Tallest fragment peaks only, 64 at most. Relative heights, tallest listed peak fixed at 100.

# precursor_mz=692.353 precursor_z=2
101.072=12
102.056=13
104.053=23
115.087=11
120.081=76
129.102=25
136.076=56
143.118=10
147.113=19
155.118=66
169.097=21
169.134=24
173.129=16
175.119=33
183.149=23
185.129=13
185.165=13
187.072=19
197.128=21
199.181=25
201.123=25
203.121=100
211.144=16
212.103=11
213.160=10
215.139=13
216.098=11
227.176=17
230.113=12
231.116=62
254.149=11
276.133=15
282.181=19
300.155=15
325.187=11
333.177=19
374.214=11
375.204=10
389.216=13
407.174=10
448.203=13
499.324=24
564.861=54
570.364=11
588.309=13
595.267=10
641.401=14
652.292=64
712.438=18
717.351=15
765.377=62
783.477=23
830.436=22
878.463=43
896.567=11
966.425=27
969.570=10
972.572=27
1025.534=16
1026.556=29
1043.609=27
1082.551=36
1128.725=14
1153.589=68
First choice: VMAGFIIGFDGEK (prob. 0.99)
Modifications: none
Elemental formula: C64H98N14O18S
Theoretical neutral mass: 1382.6904 Da
Share of listed intensity explained: 43%
Cleavages seen: 10 of 12
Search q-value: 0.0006
Observed mass: 1382.691 Da
Residues the ladder does not order: V1-M2, G11-E12
Assignments: 203.121 a2 | 120.081 Imm-F | 1153.589 y11 | 652.292 y6 | 231.116 b2 | 765.377 y7 | 878.463 y8 | 1082.551 y10 | 129.102 y1-H2O | 104.053 Imm-M | 147.113 y1 | 333.177 y3 | 1025.534 y9 | 276.133 internal AGF | 448.203 y4 | 389.216 internal AGFI | 102.056 Imm-E | 595.267 y5 | 407.174 internal MAGF

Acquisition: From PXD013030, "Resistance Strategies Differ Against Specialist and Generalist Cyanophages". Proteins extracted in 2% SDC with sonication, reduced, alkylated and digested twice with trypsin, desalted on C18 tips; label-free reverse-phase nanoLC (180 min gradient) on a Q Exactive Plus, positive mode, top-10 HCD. Recorded for this sample: organism: Synechococcus; treatment: cyanophage infection. The protein sample was treated with trypsin for digestion. Fragmentation by HCD.